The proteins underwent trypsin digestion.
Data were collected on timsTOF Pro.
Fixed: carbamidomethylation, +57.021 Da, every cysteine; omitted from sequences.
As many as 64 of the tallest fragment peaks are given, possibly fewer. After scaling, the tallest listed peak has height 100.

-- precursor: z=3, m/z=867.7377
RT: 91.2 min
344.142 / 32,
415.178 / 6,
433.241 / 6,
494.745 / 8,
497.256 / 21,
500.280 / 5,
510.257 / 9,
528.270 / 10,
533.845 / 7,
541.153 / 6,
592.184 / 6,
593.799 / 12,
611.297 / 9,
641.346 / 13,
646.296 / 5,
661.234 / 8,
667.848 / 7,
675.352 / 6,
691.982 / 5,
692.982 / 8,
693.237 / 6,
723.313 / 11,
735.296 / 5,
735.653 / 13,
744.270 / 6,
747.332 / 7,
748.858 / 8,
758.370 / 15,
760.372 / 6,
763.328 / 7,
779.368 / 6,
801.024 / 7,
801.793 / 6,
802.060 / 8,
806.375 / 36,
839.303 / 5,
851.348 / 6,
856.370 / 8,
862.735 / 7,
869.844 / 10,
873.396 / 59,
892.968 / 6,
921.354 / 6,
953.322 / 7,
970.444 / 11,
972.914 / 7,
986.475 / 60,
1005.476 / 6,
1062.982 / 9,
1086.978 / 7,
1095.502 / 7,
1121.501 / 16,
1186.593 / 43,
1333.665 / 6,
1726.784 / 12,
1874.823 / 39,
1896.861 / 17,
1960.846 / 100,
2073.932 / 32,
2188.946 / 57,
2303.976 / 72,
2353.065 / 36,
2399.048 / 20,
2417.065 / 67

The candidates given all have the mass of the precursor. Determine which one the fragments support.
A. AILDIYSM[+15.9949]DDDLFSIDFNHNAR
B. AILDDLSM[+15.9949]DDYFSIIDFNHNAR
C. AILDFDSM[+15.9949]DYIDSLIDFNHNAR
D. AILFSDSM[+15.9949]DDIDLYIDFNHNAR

Best fit: B
Number of matched b and y ions: 10 for A, 19 for B, 11 for C and 8 for D.

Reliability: 0.99
Assigned peaks: 497.256: y4; 611.297: y5; 758.370: y6; 873.396: y7; 986.475: y8; 1186.593: y10; 593.799: y10++; 1333.665: y11; 748.858: y12++; 806.375: y13++; 1726.784: y14; 1960.846: y16; 2073.932: y17; 2188.946: y18; 2303.976: y19; 2417.065: y20; 528.270: b5; 641.346: b6; 1121.501: b19++; 856.370: y7-NH3; 2353.065: y20-CH4SO; 2399.048: y20-H2O; 510.257: b5-H2O; 344.142: int LDD